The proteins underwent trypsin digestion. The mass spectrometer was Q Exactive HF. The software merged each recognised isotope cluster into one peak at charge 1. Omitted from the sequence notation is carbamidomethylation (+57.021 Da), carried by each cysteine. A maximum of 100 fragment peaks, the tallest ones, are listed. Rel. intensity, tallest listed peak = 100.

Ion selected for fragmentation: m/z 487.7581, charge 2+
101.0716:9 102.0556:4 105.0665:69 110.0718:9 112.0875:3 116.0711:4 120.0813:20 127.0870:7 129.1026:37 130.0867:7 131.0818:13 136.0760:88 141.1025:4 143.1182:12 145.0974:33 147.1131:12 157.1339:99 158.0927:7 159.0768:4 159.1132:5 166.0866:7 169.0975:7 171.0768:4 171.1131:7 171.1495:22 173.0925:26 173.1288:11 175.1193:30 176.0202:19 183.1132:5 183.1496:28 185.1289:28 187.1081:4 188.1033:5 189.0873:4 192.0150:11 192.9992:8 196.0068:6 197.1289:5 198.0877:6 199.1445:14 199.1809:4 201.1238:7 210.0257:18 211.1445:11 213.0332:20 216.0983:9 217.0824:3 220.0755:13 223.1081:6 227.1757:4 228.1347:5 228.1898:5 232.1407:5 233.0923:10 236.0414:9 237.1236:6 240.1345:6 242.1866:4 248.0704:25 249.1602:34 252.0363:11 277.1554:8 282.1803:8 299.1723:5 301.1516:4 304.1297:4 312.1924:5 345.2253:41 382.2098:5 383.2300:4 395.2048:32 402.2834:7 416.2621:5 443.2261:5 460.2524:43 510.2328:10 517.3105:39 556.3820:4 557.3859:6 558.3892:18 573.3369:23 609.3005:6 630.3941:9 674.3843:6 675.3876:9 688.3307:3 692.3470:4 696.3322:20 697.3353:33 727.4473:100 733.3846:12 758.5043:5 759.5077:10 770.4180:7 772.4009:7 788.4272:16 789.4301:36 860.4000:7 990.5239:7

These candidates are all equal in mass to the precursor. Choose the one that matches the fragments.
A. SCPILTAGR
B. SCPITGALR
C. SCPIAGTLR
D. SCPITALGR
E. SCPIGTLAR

D; SCPITALGR.

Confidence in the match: 0.99
Labelled peaks:
ion	m/z
immonium R-NH3	112.0875
y1-NH3	158.0927
y1	175.1193
a2	220.0755
y2	232.1407
b2	248.0704
y3	345.2253
y4	416.2621
y5	517.3105
y6	630.3941
y7	727.4473